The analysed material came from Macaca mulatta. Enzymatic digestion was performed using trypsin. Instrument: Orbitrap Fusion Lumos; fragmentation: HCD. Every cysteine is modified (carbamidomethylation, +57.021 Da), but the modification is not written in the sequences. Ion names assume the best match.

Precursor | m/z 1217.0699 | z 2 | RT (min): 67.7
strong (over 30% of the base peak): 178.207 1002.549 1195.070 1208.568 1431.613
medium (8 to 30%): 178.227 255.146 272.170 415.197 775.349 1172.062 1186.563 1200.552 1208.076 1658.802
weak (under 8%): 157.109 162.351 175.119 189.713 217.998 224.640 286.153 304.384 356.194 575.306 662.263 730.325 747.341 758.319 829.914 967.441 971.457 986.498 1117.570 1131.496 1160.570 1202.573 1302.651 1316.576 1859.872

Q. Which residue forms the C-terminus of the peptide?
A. Arginine (R).

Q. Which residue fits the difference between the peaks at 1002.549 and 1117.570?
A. The gap amounts to 115.021; the matching residue is aspartate (D) at residue mass 115.027.

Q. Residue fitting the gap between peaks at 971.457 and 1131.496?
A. The observed gap, 160.039, agrees with the residue mass of cysteine (C) with carbamidomethylation, 160.031.

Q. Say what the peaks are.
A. y1 +R at 175.119, y2 +P at 272.170, y5 +AMT at 575.306, y9 at 1002.549, y10 +D at 1117.570, y12 +GQ at 1302.651, y15 +PVC at 1658.802, y15^2+ at 829.914, b2 +RE at 286.153, b3 +E at 415.197, b5 +CS at 662.263, b6 +I at 775.349, b8 +PV at 971.457, b9 +C at 1131.496, b11 +GQ at 1316.576, b12 +D at 1431.613, y1-H2O at 157.109, y2-NH3 at 255.146, y3-NH3 at 356.194, b6-NH3 at 758.319, prec-H2O^2+ at 1208.076, prec-NH3^2+ at 1208.568

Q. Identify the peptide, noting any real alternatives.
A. REECSIPVCGQDQVTVAMTPR (confidence 0.99)

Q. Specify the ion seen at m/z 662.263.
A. m/z 662.263 is due to b5, that is, the first 5 residues (REECS), charge 1+.